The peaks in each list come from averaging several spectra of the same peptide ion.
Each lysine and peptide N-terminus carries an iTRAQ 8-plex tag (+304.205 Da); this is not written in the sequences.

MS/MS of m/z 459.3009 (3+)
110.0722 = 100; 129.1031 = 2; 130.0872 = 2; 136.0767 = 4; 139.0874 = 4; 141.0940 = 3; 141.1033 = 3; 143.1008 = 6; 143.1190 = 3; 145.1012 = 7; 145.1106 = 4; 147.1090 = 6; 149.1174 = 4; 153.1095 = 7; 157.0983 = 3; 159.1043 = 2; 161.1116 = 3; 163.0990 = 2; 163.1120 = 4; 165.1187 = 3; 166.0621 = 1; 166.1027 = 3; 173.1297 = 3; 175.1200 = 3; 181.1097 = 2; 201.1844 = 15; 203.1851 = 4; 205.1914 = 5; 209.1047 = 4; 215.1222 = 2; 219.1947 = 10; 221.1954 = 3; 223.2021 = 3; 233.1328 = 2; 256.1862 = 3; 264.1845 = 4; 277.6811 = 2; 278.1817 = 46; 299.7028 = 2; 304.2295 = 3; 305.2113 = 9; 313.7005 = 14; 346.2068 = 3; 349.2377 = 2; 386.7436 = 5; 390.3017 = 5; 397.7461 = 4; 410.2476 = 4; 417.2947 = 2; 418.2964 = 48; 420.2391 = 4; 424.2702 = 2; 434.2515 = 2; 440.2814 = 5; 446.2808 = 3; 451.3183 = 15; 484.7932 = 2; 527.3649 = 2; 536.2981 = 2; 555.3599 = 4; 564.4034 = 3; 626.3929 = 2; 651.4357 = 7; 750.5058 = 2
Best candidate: IHAVSIK 0.99
Monoisotopic mass: 1374.8808 Da; Bond coverage: 6 of 6; Order not shown by the fragments: none
Peak annotations:
110.0722 = 100 (imm. H); 129.1031 = 2 (?); 130.0872 = 2 (?); 136.0767 = 4 (?); 139.0874 = 4 (?); 141.0940 = 3 (?); 141.1033 = 3 (?); 143.1008 = 6 (?); 143.1190 = 3 (?); 145.1012 = 7 (?); 145.1106 = 4 (?); 147.1090 = 6 (?); 149.1174 = 4 (?); 153.1095 = 7 (?); 157.0983 = 3 (?); 159.1043 = 2 (?); 161.1116 = 3 (?); 163.0990 = 2 (?); 163.1120 = 4 (?); 165.1187 = 3 (?); 166.0621 = 1 (?); 166.1027 = 3 (?); 173.1297 = 3 (?); 175.1200 = 3 (?); 181.1097 = 2 (internal-HA-CO); 201.1844 = 15 (?); 203.1851 = 4 (?); 205.1914 = 5 (?); 209.1047 = 4 (internal-HA); 215.1222 = 2 (?); 219.1947 = 10 (?); 221.1954 = 3 (?); 223.2021 = 3 (?); 233.1328 = 2 (?); 256.1862 = 3 (?); 264.1845 = 4 (?); 277.6811 = 2 (?); 278.1817 = 46 (b2++); 299.7028 = 2 (?); 304.2295 = 3 (?); 305.2113 = 9 (tag ion); 313.7005 = 14 (b3++); 346.2068 = 3 (?); 349.2377 = 2 (?); 386.7436 = 5 (?); 390.3017 = 5 (a1); 397.7461 = 4 (b5-H2O++); 410.2476 = 4 (?); 417.2947 = 2 (?); 418.2964 = 48 (b1); 420.2391 = 4 (?); 424.2702 = 2 (?); 434.2515 = 2 (?); 440.2814 = 5 (?); 446.2808 = 3 (?); 451.3183 = 15 (y1); 484.7932 = 2 (?); 527.3649 = 2 (a2); 536.2981 = 2 (?); 555.3599 = 4 (b2); 564.4034 = 3 (y2); 626.3929 = 2 (b3); 651.4357 = 7 (y3); 750.5058 = 2 (y4)

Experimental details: The analysed material came from Escherichia coli. The fragmentation method was HCD.